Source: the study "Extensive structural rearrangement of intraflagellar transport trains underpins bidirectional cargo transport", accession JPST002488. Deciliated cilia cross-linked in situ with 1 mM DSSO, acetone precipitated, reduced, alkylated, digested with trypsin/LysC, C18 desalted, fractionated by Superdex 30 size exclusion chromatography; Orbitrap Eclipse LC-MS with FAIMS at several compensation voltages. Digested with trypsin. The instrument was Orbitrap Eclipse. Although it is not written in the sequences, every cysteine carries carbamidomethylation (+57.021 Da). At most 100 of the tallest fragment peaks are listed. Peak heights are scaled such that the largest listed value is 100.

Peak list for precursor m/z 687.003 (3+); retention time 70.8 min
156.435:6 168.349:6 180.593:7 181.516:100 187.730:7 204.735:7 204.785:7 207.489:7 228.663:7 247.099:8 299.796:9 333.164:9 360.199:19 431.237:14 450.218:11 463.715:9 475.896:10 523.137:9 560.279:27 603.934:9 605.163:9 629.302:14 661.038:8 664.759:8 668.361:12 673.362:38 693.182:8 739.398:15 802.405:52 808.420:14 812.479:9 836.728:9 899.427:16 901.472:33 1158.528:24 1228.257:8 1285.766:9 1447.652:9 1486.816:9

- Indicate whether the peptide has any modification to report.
  Nope.

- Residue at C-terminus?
  Arginine, i.e. R.

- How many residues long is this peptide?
  The peptide has 19 residues.

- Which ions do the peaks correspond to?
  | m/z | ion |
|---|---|
| 802.41 | y7 |
| 673.36 | y6 |
| 901.47 | y8 |
| 560.28 | y5 |
| 1158.53 | b11 |
| 360.20 | y3 |
| 899.43 | b9 |
| 739.40 | b8 |
| 431.24 | y4 |
| 668.36 | b7 |

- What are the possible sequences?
  TPAGELVACMQVELEAGQR
Conf.: very high

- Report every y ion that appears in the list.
  y3, y4, y5, y6, y7 and y8.

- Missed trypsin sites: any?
  No, none.